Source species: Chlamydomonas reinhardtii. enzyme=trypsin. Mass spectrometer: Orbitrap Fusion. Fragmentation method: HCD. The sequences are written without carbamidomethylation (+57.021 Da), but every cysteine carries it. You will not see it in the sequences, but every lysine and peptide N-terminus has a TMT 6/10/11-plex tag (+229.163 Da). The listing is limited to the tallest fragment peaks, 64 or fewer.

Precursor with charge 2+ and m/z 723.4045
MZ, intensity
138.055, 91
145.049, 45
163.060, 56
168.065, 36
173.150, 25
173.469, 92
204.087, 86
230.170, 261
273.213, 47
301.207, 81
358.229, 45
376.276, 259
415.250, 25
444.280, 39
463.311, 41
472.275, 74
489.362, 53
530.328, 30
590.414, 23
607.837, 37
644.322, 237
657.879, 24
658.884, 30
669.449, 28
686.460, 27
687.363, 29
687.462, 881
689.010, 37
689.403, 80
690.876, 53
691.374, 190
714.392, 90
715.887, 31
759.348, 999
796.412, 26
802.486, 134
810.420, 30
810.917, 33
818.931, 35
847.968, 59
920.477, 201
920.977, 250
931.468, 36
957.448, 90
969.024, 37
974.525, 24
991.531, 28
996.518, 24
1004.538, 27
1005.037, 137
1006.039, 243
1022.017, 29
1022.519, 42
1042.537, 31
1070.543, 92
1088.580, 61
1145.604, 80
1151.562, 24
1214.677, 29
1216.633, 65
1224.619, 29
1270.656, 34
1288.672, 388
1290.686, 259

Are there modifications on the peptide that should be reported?
Modifications to report: none.

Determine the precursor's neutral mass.
From (m/z − 1.00728) × 2 we get 1444.794 Da.

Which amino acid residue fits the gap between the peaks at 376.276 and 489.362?
Here the gap is 113.086, a match for leucine or isoleucine (L/I) with its residue mass of 113.084.

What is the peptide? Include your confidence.
1. AGGGGDDPTIK	99%

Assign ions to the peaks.
376.276 is y1, 489.362 is y2, 590.414 is y3, 687.462 is y4, 802.486 is y5, 1088.580 is y9, 1145.604 is y10, 301.207 is b1, 358.229 is b2, 415.250 is b3, 472.275 is b4, 644.322 is b6, 759.348 is b7, 957.448 is b9, 1070.543 is b10, 669.449 is y4-H2O, 273.213 is a1, 444.280 is a4, 1042.537 is a10, 714.392 is p-H2O 2+, 230.170 is intact tag

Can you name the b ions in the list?
b1, b2, b3, b4, b6, b7, b9 and b10.

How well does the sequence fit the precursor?
Error in ppm: +1.2 (calculated m/z 723.4037).

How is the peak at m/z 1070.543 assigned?
The ion b10 gives the peak at m/z 1070.543; it corresponds to the first 10 residues (AGGGGDDPTI), charge 1+.

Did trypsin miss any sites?
No site was missed.